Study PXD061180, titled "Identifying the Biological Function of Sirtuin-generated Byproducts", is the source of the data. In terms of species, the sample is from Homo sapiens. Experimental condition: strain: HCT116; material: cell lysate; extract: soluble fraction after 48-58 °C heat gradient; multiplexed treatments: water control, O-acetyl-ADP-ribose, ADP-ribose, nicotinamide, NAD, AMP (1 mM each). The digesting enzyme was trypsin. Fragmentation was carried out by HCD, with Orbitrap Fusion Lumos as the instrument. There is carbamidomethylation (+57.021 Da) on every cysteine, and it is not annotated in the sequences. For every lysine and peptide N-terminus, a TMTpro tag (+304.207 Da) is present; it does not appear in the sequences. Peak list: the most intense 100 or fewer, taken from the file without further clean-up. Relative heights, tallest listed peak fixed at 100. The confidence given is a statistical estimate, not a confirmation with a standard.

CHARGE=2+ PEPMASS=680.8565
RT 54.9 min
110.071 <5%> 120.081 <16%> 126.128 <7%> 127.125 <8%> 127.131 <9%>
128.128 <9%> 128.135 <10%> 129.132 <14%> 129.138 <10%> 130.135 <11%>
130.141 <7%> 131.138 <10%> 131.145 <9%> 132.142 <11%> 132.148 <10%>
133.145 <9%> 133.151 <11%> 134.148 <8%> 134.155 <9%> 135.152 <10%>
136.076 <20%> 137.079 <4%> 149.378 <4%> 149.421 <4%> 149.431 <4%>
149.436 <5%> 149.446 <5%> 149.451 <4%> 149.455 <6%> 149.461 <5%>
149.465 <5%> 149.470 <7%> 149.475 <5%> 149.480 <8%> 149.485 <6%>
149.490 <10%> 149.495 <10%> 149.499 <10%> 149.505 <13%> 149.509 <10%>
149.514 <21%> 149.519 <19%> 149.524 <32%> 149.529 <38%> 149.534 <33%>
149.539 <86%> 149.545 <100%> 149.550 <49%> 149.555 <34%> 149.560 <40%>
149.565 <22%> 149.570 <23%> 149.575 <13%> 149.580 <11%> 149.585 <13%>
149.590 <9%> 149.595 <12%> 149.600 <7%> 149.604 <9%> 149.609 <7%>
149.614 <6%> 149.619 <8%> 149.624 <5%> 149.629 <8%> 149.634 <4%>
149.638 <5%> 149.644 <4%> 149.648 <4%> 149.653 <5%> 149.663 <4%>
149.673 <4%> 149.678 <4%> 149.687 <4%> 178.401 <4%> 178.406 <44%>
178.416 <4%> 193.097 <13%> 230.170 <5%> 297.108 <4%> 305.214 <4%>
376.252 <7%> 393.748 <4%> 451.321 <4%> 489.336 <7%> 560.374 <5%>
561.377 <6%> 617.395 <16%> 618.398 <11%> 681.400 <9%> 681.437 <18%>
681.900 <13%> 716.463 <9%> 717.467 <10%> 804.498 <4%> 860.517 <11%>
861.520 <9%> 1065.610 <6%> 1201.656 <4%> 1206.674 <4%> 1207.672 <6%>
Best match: AIAGVSGFGYD
Confidence: 0.65
Could also be: another sequence or form (0.35)
Peak identities: 136.076 (immonium Y); 120.081 (immonium F); 617.395 (b4); 129.132 (tag reporter); 130.135 (tag reporter); 618.398 (b4 isotope); 860.517 (b7); 132.142 (tag reporter); 133.151 (tag reporter); 129.138 (tag reporter); 135.152 (tag reporter); 128.135 (tag reporter); 131.138 (tag reporter); 132.148 (tag reporter); 133.145 (tag reporter); 861.520 (b7 isotope); 127.131 (tag reporter); 128.128 (tag reporter); 134.155 (tag reporter); 131.145 (tag reporter); 716.463 (b5); 134.148 (tag reporter); 127.125 (tag reporter); 489.336 (b2); 126.128 (tag reporter); 130.141 (tag reporter); 376.252 (b1); 560.374 (b3); 297.108 (y2); 137.079 (immonium Y isotope); 305.214 (intact tag)